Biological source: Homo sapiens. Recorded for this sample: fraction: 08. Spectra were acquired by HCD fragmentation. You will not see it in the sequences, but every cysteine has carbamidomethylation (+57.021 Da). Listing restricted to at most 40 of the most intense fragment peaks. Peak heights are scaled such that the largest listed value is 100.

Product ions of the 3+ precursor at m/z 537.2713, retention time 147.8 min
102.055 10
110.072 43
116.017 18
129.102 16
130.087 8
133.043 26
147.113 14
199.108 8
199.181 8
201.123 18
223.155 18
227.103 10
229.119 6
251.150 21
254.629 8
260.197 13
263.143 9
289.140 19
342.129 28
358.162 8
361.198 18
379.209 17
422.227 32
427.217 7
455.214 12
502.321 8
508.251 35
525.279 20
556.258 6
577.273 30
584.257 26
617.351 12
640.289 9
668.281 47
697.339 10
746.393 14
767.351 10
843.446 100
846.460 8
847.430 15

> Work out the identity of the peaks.
147.113: y1
260.197: y2
502.321: y4
617.351: y5
746.393: y6
843.446: y7
422.227: y7++
251.150: b2
379.209: b3
508.251: b4
254.629: b4++
668.281: b5
767.351: b6
129.102: y1-H2O
130.087: y1-NH3
361.198: b3-H2O
223.155: a2
640.289: a5
199.108: PE-CO internal
201.123: DL-CO internal
227.103: PE internal
229.119: DL internal
342.129: PED internal
358.162: EDL internal
455.214: PEDL internal
584.257: PEDLE internal
697.339: PEDLEL internal
102.055: imm. E
110.072: imm. H
133.043: imm. C(cam)

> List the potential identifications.
HIQECVPEDLELK, very strong, 99%

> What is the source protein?
Lambda-crystallin homolog (CRYL1, Q9Y2S2), residues 90 to 102.

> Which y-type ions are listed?
y1, y2, y4, y5, y6 and y7.

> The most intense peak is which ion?
m/z 843.446 is due to y7, that is, the last 7 residues (PEDLELK), charge 1+.

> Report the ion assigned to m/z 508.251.
The annotation at m/z 508.251 is b4, which stands for the first 4 residues (HIQE), charge 1+.